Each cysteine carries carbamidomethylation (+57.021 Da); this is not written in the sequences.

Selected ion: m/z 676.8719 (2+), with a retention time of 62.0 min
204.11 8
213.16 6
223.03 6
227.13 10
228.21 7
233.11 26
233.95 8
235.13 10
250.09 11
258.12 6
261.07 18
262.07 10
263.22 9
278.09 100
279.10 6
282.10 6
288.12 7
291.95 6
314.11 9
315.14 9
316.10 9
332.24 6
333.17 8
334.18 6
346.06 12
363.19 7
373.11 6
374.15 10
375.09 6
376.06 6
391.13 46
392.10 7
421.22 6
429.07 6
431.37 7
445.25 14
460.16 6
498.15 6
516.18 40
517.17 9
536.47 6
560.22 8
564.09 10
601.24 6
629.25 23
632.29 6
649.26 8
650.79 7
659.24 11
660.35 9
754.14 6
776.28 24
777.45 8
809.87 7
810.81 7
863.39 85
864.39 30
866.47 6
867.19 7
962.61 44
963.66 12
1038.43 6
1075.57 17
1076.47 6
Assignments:
  250.09 a2
  261.07 b2-17
  278.09 b2
  363.19 a3
  373.11 b3-18
  374.15 b3-17
  391.13 b3
  392.10 b3 M+1
  498.15 y4-18
  516.18 y4
  517.17 y4 M+1
  560.22 b5-17
  629.25 y5
  776.28 y6
  777.45 y6 M+1
  863.39 y7
  864.39 y7 M+1
  962.61 y8
  963.66 y8 M+1
  1075.57 y9
  1076.47 y9 M+1
Candidate: YNLVSFIPRPF
Confidence: 99%
Mods: none
Molecular formula: C67H97N15O15
Precursor error: +0.3 ppm
Matched intensity: 60%
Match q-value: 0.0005
Precursor neutral mass: 1351.729 Da

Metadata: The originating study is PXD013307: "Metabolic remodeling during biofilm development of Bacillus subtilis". Taxon: Bacillus subtilis subsp. subtilis NCIB 3610 = ATCC 6051 = DSM 10. The sample: strain: NCIB 3610; material: pellicle biofilm cells; time: 32 h. Peptides were produced with trypsin as the protease. The data were collected using HCD fragmentation. Fragments were measured at unit resolution, so match them within 0.5 m/z.